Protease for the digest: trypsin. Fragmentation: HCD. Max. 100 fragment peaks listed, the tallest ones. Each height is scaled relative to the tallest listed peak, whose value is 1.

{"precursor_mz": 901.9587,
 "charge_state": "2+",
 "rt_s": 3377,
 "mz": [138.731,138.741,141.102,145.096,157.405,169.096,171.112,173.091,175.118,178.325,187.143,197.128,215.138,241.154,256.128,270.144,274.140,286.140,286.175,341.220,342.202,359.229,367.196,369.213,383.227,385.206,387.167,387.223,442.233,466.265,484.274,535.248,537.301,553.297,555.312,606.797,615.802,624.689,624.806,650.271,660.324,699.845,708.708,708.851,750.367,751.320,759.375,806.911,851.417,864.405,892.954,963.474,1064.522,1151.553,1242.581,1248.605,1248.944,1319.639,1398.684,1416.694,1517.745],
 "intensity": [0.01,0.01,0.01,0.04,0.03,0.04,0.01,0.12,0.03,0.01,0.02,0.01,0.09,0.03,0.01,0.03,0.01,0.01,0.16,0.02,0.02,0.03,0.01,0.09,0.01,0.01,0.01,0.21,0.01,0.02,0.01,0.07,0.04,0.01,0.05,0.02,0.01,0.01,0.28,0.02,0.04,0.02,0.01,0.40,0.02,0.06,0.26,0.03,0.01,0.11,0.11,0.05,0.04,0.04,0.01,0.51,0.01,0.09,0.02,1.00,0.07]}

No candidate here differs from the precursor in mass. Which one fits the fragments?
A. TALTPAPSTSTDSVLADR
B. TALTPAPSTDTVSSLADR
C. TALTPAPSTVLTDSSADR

Candidate C.

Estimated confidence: 99%
Peak annotations: 175.118 is y1; 535.248 is y5; 650.271 is y6; 751.320 is y7; 864.405 is y8; 963.474 is y9; 1064.522 is y10; 1151.553 is y11; 1248.605 is y12; 624.806 is y12 2+; 1319.639 is y13; 660.324 is y13 2+; 1416.694 is y14; 708.851 is y14 2+; 1517.745 is y15; 759.375 is y15 2+; 173.091 is b2; 286.175 is b3; 387.223 is b4; 484.274 is b5; 555.312 is b6; 615.802 is y12-H2O 2+; 1398.684 is y14-H2O; 699.845 is y14-H2O 2+; 750.367 is y15-H2O 2+; 806.911 is y16-H2O 2+; 369.213 is b4-H2O; 466.265 is b5-H2O; 537.301 is b6-H2O; 145.096 is a2; 359.229 is a4; 892.954 is precursor-H2O 2+; 141.102 is int PA-CO; 169.096 is int PA; 187.143 is int LT-CO; 197.128 is int LT-H2O; 215.138 is int LT; 256.128 is int APS; 270.144 is int TPA; 286.140 is int PST; 367.196 is int TPAP; 383.227 is int ALTP; 385.206 is int PSTV; 553.297 is int PAPSTV